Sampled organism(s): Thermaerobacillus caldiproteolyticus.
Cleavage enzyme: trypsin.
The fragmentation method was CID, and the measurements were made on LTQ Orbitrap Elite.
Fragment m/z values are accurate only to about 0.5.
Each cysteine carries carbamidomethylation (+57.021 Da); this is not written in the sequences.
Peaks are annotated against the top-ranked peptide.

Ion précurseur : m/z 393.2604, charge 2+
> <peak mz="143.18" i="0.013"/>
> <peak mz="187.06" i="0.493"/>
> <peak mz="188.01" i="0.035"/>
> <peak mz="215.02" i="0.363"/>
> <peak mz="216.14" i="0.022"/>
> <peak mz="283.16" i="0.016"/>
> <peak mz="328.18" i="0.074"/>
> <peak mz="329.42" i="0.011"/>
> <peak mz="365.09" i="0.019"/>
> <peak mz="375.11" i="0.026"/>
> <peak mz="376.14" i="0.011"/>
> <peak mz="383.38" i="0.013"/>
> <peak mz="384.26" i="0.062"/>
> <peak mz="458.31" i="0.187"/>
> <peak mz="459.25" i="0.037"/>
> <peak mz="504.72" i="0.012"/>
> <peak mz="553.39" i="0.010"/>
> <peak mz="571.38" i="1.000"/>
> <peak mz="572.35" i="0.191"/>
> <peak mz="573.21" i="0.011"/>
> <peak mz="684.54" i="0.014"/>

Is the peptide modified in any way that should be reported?
No, none.

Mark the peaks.
mz,ion
458.31,y4
571.38,y5 +L
215.02,b2 +TL
328.18,b3 +L
553.39,y5-18
187.06,a2
384.26,parent-18^2
459.25,y4+i
572.35,y5+i

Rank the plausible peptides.
TLLPTLK
Est. probability: 90%
Lower-ranked matches: none close

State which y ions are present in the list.
y4 and y5.